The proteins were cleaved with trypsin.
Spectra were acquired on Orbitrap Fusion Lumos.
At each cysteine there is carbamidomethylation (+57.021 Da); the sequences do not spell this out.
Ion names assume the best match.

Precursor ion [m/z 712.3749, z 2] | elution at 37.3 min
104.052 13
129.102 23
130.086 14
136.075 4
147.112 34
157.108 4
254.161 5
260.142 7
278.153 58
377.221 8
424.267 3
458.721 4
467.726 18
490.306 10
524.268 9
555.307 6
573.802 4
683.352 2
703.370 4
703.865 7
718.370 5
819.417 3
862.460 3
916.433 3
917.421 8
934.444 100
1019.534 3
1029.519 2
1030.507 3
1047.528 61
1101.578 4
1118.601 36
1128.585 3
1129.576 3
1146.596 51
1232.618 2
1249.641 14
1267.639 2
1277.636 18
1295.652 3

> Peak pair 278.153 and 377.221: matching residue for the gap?
A residue mass of 99.068, that of valine (V), matches the observed gap of 99.068.

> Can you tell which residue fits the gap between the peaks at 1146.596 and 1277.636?
The match is methionine (M): gap 131.040, residue mass 131.040.

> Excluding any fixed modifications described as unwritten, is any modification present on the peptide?
Modifications to report: none.

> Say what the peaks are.
y1 +K	147.11
y2 +M	278.15
y3 +V	377.22
y4 +L	490.31
y11	1267.64
b2 +RP	254.16
b4 +GL	424.27
b5 +M	555.31
b6 +Y	718.37
b7 +T	819.42
b8 +D	934.44
b8++	467.73
b9 +L	1047.53
b9++	524.27
b10 +V	1146.60
b10++	573.80
b11 +M	1277.64
y1-H2O	129.10
y1-NH3	130.09
y2-H2O	260.14
y11-H2O	1249.64
b8-H2O	916.43
b8-NH3	917.42
b8-H2O++	458.72
b9-H2O	1029.52
b9-NH3	1030.51
b10-H2O	1128.59
b10-NH3	1129.58
a9	1019.53
a10	1118.60
precursor-H2O++	703.37
precursor-NH3++	703.87
M immonium	104.05
Y immonium	136.08

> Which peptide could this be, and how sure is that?
* RPGLMYTDLVMK (confidence 99%)

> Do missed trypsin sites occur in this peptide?
No site was missed.

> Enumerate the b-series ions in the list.
b2, b4, b5, b6, b7, b8, b9, b10 and b11.

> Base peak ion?
At m/z 934.444: b8, corresponding to the first 8 residues (RPGLMYTD), charge 1+.